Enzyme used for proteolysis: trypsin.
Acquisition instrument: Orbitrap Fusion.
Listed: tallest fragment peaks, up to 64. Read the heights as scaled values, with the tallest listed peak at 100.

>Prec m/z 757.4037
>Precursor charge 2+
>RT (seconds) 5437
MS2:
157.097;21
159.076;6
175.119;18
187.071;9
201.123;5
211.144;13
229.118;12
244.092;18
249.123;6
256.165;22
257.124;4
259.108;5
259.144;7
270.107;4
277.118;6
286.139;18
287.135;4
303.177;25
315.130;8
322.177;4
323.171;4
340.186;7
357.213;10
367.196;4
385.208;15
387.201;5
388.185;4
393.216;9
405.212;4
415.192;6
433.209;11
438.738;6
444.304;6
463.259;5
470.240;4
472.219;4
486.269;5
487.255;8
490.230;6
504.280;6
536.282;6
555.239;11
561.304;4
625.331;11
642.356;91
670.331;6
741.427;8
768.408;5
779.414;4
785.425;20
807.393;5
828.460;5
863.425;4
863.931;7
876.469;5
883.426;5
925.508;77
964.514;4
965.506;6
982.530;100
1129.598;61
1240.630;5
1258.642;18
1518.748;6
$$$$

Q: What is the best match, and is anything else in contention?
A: VGVEFGPSVPLEQR
Confidence in the match: 99%

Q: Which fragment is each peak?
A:
mz,ion
982.530,y9
642.356,y5
925.508,y8
1129.598,y10
303.177,y2
256.165,b3
157.097,b2
286.139,int. GVE
1258.642,y11
175.119,y1
385.208,b4
211.144,int. PL
229.118,int. VE
625.331,y5-NH3
433.209,int. GVEF
357.213,a4
741.427,y6
340.186,int. PLE
249.123,int. EF-CO
415.192,y3-NH3
277.118,int. EF
965.506,y9-NH3
828.460,y7
463.259,y8++
1240.630,y11-H2O
201.123,int. VE-CO
259.108,int. EF-H2O
964.514,y9-H2O
322.177,int. PLE-H2O
367.196,b4-H2O

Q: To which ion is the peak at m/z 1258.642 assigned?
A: The peak at m/z 1258.642 is assigned to y11, which represents the last 11 residues (EFGPSVPLEQR), charge 1+.

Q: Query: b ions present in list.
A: b2, b3 and b4.

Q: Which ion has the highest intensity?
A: The peak at m/z 982.530 is y9: the last 9 residues (GPSVPLEQR), charge 1+.

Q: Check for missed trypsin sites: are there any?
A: It has none.